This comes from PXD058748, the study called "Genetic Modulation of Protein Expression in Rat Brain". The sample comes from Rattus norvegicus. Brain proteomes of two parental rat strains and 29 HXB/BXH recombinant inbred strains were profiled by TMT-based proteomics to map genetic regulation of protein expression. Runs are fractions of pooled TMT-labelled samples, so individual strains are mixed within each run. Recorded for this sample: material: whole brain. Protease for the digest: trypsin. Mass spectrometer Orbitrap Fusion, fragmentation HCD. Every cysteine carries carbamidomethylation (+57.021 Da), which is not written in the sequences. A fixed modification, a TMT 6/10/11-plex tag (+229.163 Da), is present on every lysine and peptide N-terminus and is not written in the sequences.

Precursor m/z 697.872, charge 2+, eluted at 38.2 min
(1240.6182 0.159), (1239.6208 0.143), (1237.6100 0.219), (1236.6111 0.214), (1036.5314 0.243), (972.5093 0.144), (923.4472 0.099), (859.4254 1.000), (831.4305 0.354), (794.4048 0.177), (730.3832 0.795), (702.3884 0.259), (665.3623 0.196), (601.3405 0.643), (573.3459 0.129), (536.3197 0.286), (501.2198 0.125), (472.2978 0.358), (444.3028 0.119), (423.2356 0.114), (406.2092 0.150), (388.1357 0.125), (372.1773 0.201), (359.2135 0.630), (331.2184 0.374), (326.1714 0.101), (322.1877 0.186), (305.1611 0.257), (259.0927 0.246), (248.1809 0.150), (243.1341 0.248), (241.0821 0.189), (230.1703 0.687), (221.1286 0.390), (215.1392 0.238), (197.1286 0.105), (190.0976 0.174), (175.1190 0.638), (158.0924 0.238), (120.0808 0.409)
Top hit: ELEEEITFR
Reliability: very high, 99%
Runners-up: -
Modifications: only the fixed ones
Elemental formula: C59[13C]4H100N13[15N]O21
Explained intensity: 87%
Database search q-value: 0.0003
Protein: Rho-associated protein kinase 2 (Rock2, Q62868)
Residues: 483-491
Taxon: Rattus norvegicus
Fragment ions:
y1 +R 175.1190
y2 +F 322.1877
y3 +T 423.2356
y4 +I 536.3197
y5 +E 665.3623
y6 +E 794.4048
y7 +E 923.4472
y8 +L 1036.5314
b1 +E 359.2135
b2 +L 472.2978
b3 +E 601.3405
b4 +E 730.3832
b5 +E 859.4254
b6 +I 972.5093
y1-NH3 158.0924
y2-NH3 305.1611
y3-NH3 406.2092
a1 331.2184
a2 444.3028
a3 573.3459
a4 702.3884
a5 831.4305
internal IT-H2O 197.1286
internal IT 215.1392
internal EE-H2O 241.0821
internal LE 243.1341
internal EE 259.0927
internal LEE 372.1773
internal EEE 388.1357
internal LEEE 501.2198
imm F 120.0808
tag ion 230.1703